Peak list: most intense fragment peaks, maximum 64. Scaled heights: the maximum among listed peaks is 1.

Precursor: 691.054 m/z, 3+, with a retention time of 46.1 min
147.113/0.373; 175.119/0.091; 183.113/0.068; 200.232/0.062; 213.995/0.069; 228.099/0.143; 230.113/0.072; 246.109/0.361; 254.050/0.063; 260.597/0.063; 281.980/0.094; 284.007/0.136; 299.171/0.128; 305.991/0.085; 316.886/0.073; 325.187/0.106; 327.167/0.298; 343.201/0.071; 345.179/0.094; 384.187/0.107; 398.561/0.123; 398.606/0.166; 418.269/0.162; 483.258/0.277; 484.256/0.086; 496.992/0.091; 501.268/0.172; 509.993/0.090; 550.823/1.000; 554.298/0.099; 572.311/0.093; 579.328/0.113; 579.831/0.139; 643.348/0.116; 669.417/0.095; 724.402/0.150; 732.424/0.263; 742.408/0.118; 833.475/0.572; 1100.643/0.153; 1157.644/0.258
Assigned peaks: 147.113 [y(1)]; 228.099 [b(3)-H2O]; 230.113 [int TAG]; 246.109 [b(3)]; 299.171 [int GVAA]; 325.187 [int GPGL]; 327.167 [b(4)-H2O]; 343.201 [int AAVT]; 345.179 [b(4)]; 384.187 [b(5)-H2O]; 418.269 [y(4)]; 483.258 [b(6)-H2O]; 501.268 [b(6)]; 550.823 [y(11) 2+]; 554.298 [b(7)-H2O]; 572.311 [b(7)]; 579.328 [y(12) 2+]; 579.831 [y(12) 2+ 13C]; 643.348 [b(8)]; 724.402 [b(9)-H2O]; 732.424 [y(7)]; 742.408 [b(9)]; 833.475 [y(8)]; 1100.643 [y(11)]; 1157.644 [y(12)]
Top candidate: SGTVGVAAVTAGPGLTNTVTAVK
Probability correct: 0.99
Modified residues: none
Chemical formula: C89H155N25O31
Bond coverage: 12 of 22
Protein: 2-hydroxyacyl-CoA lyase 2 (ILVBL, A1L0T0)
Location: 112-134
Organism: Homo sapiens

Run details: In terms of species, the sample is from Homo sapiens. Ions fragmented via HCD.